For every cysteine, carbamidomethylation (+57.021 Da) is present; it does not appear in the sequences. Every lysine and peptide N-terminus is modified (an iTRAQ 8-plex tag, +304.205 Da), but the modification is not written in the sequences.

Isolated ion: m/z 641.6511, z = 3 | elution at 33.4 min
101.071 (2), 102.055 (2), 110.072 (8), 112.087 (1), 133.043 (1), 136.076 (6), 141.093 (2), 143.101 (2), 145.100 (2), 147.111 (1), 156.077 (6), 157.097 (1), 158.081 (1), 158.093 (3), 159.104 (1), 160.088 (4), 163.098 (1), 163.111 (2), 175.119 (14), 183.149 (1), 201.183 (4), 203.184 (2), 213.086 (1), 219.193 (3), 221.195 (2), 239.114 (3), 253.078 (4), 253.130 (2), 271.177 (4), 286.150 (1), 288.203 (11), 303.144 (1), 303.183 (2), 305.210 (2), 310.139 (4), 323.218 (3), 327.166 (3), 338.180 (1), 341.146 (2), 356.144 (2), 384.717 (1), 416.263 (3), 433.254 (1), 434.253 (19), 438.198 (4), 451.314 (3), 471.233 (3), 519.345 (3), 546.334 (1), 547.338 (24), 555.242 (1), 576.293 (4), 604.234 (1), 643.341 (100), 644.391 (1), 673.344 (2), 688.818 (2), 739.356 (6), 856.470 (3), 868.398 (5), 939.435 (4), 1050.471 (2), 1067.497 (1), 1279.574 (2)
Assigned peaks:
mz,ion
175.119,y1
416.263,y3
576.293,y4
739.356,y5
868.398,y6
939.435,y7
1067.497,y8
1279.574,y10
688.818,y11^2
434.253,b1
547.338,b2
644.391,b3
856.470,b5
158.093,y1-17
286.150,y2-17
1050.471,y8-17
519.345,a2
310.139,internal-PPD
341.146,internal-PDQ
438.198,internal-PPDQ
101.071,immonium Q
102.055,immonium E
112.087,immonium R-17
133.043,immonium C(cam)
136.076,immonium Y
Proposed sequence: ELPPDQAEYCIQR
Match confidence: fairly confident, 90%
PTMs: only the fixed ones
Formula: C76[13C]7H131N22[15N]O27S
Theoretical neutral mass: 1921.9511 Da
Error: -10.2 ppm
Backbone bonds with an ion: 10 of 12
Protein: Alpha-actinin, sarcomeric (C7M84_009022, A0A3R7SS49)
Protein positions: 166-178
Measured neutral mass: 1921.931 Da
Residues whose order the peaks leave open: P4-D5, I11-Q12

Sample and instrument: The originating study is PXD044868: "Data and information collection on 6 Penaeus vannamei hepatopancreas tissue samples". Sampled organism(s): Penaeus vannamei. For digestion, trypsin was used. The peptides were measured on Q Exactive HF.